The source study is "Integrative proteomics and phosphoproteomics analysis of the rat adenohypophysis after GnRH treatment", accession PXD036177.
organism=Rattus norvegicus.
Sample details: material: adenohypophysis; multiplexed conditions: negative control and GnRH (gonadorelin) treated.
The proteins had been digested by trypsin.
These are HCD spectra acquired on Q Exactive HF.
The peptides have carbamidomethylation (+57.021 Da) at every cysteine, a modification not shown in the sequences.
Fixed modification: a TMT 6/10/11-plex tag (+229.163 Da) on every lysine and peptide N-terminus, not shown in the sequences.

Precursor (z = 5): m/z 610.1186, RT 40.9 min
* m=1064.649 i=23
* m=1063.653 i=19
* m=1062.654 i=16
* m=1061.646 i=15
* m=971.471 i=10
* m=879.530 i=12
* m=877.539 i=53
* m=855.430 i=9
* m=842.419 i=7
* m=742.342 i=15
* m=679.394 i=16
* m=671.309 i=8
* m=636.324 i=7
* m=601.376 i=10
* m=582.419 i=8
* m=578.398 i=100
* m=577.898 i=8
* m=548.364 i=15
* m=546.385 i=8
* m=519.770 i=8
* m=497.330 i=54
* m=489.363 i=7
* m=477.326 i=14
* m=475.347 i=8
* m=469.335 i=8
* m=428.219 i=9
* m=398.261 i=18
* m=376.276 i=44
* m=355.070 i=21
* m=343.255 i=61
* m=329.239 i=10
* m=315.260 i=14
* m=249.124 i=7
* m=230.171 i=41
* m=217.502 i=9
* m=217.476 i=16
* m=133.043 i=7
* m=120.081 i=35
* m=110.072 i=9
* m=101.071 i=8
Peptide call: PAVLQVECHPYLAQNELIAHCQAR
Confidence: weak
Neutral mass: 3045.557 Da
Marked peaks:
  671.309 y5
  742.342 y6 +A
  855.430 y7 +I
  428.219 y7^2
  398.261 b2 +PA
  497.330 b3 +V
  469.335 a3
  101.071 immonium Q
  110.072 immonium H
  133.043 immonium C(cam)
  230.171 cleaved tag